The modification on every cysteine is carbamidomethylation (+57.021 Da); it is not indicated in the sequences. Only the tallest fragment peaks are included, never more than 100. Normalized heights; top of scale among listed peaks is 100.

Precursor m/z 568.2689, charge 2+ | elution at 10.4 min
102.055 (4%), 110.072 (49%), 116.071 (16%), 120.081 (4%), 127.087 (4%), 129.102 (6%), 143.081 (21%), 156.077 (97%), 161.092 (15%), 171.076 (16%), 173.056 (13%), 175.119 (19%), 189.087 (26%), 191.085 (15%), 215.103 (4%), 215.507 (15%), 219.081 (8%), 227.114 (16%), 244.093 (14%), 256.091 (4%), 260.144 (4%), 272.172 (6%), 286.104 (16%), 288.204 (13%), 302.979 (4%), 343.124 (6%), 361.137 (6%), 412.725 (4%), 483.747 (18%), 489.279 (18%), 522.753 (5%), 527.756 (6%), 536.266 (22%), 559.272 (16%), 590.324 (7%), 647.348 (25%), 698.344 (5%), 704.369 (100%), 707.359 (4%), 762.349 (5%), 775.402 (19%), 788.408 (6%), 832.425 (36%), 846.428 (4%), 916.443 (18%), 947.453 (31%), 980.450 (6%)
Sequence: STDGAGGTGASVR [0.99]
Theoretical neutral mass: 1134.5265 Da | Share of listed intensity explained: 49% | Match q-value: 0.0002 | Protein's organism: Frankia alni | Observed mass: 1134.523 Da
Peak annotations: 175.119 (y1), 489.279 (y5), 590.324 (y6), 647.348 (y7), 704.369 (y8), 775.402 (y9), 832.425 (y10), 947.453 (y11), 189.087 (b2), 361.137 (b4), 171.076 (b2-H2O), 286.104 (b3-H2O), 343.124 (b4-H2O), 161.092 (a2), 559.272 (parent-H2O(2+)), 173.056 (DG internal), 244.093 (DGA internal)

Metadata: Sample origin: Frankia alni ACN14a. Digest: trypsin. Spectra were acquired on Q Exactive.